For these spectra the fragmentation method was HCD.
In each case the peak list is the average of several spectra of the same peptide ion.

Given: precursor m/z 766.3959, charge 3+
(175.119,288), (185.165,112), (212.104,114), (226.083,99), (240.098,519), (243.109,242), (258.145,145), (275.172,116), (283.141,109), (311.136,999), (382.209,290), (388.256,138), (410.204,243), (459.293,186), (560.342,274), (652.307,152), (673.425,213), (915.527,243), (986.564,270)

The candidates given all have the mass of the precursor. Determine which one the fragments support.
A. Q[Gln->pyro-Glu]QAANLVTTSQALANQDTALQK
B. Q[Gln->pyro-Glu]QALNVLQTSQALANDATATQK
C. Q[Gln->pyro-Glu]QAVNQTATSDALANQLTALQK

C fits best. The b and y ion matches total 6 for A, 3 for B and 11 for C.

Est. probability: 99%
Peaks accounted for: 275.172 is y2, 388.256 is y3, 459.293 is y4, 560.342 is y5, 673.425 is y6, 915.527 is y8, 986.564 is y9, 240.098 is b2, 311.136 is b3, 410.204 is b4, 652.307 is b6, 258.145 is y2-NH3, 212.104 is a2, 283.141 is a3, 382.209 is a4, 243.109 is int NQ